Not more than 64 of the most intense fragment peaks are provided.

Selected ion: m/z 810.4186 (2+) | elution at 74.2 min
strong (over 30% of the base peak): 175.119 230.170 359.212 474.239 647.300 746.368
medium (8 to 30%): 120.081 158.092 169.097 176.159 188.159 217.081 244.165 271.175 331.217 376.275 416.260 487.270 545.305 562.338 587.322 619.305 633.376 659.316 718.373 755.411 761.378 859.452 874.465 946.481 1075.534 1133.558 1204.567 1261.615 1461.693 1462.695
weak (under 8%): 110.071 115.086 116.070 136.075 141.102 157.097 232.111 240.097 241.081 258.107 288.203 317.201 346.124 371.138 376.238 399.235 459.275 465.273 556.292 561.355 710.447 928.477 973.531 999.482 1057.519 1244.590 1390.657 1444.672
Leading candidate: (+229.16)-EQC(+57.02)VLSEEQIR
Confidence: secure
Monoisotopic mass: 1618.8188 Da; Bonds covered: 10 of 10; Organism: Homo sapiens
Identified fragments:
intact tag 230.17
b(1) 359.21
y(1) 175.12
b(3) 647.30
b(4) 746.37
b(5) 859.45
a(1) 331.22
a(3) 619.31
b(2) 487.27
y(4) 545.31
a(4) 718.37
y(3) 416.26
y(1)-NH3 158.09
y(10) 1261.62
b(6) 946.48
y(6) 761.38
y(7) 874.47
b(7) 1075.53
b(8) 1204.57
y(9) 1133.56
SE internal 217.08
y(2)-NH3 271.18
y(8) 973.53
EQ-H2O internal 240.10
y(2) 288.20
EQ internal 258.11
b(6)-H2O 928.48
y(3)-NH3 399.24
a(2) 459.28
b(7)-H2O 1057.52
SEE internal 346.12
y(10)-NH3 1244.59

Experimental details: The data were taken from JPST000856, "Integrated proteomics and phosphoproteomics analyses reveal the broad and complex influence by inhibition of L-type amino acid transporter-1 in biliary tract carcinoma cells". Organism: Homo sapiens. Experimental condition: strain: KKU-100; material: biliary tract cancer cells; extract: whole proteome. The enzyme used for digestion was trypsin. The spectra were recorded on Q Exactive.